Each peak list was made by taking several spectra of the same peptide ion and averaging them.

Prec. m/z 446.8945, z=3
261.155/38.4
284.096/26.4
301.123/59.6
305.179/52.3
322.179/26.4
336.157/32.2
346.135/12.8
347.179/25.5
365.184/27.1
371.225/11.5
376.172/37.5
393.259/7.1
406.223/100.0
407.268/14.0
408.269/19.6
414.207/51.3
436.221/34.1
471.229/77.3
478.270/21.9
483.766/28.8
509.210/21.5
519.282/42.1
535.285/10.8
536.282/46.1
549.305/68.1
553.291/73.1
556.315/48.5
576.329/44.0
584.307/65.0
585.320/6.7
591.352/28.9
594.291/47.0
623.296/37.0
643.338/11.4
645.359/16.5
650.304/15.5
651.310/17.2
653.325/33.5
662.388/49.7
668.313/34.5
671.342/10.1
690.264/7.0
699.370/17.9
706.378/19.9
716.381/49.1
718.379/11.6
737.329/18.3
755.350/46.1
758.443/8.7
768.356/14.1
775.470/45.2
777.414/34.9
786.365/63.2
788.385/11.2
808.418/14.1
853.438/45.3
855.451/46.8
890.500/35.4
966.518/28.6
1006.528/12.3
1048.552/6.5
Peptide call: YHLGLSN[Deamidated]FTTGK
Confidence in the match: secure
Other contenders: n/a
Modified residues: deamidation on N7 | Formula: C61H91N15O19 | Matched intensity: 41% | Backbone bonds with an ion: 8 of 11 | Stretches of unproven order: Y1-H2, T10-K12
Assigned peaks: [(301.123, "b(2)"), (305.179, "y(3)"), (371.225, "LGLS internal"), (406.223, "y(4)"), (414.207, "b(3)"), (471.229, "b(4)"), (535.285, "y(5)-H2O"), (553.291, "y(5)"), (556.315, "a(5)"), (584.307, "b(5)"), (585.320, "b(5) 13C"), (643.338, "a(6)"), (650.304, "y(6)-H2O"), (653.325, "b(6)-H2O"), (668.313, "y(6)"), (671.342, "b(6)"), (737.329, "y(7)-H2O"), (755.350, "y(7)"), (768.356, "b(7)-H2O"), (786.365, "b(7)")]

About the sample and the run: Taxonomy: Zea mays. MS/MS fragmentation: CID.